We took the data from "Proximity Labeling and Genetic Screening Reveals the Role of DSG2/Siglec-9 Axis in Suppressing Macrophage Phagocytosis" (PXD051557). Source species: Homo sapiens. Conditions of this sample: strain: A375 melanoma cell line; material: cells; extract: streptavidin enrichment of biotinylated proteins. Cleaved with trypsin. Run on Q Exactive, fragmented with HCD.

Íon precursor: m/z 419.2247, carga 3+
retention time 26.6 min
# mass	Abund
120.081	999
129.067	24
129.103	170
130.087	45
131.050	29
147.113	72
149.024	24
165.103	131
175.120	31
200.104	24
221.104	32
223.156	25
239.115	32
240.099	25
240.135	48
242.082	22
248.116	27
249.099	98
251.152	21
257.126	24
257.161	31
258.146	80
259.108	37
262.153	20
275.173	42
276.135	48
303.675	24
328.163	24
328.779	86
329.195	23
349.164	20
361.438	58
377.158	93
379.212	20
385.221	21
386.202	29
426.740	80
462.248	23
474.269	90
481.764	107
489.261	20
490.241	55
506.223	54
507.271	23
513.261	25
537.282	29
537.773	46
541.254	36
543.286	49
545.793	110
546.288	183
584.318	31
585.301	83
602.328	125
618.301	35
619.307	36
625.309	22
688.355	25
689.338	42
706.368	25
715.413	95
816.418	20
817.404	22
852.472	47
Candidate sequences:
* FQQHIQAQQK - 99%
Modifications: none
Molecular formula: C55H86N18O16
Precursor error: +4.3 ppm
Share of listed intensity explained: 61%
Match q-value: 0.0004
Order not fixed by the main ion series: F1-Q2, A7-Q8
Marked peaks:
147.113	y1+
275.173	y2+
474.269	y4+
602.328	y5+
715.413	y6+
852.472	y7+
426.740	y7++
276.135	b2+
541.254	b4+
129.103	y1-H2O+
130.087	y1-NH3+
257.161	y2-H2O+
258.146	y2-NH3+
385.221	y3-H2O+
386.202	y3-NH3+
585.301	y5-NH3+
546.288	y9-NH3++
259.108	b2-NH3+
513.261	a4+
200.104	QA internal
223.156	HI-CO internal
251.152	HI internal
257.126	QQ internal
328.163	QAQ internal
379.212	QHI internal
507.271	QQHI internal
120.081	imm(F)